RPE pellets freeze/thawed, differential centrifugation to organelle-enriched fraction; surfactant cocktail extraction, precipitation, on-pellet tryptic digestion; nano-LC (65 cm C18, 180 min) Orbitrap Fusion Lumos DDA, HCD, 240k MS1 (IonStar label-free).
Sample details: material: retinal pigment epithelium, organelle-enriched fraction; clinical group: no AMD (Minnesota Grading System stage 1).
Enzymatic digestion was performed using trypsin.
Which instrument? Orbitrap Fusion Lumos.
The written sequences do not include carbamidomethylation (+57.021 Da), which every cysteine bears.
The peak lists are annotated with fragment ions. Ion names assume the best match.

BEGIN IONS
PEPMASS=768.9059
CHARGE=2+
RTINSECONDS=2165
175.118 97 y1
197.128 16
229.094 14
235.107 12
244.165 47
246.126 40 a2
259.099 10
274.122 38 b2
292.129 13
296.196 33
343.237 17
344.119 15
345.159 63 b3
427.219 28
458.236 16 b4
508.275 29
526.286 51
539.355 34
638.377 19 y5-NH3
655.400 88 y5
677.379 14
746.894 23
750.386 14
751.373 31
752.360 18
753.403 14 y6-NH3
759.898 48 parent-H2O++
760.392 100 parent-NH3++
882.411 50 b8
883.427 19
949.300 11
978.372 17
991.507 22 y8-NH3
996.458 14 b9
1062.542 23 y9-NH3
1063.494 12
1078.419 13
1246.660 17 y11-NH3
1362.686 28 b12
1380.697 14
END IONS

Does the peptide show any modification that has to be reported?
No, there is none to report.

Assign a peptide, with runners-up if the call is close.
CLALATHDNPLRR (prob. 0.99)

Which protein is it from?
Sarcoplasmic/endoplasmic reticulum calcium ATPase 2 (ATP2A2, P16615), residues 560 to 572.

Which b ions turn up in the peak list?
b2, b3, b4, b8, b9 and b12.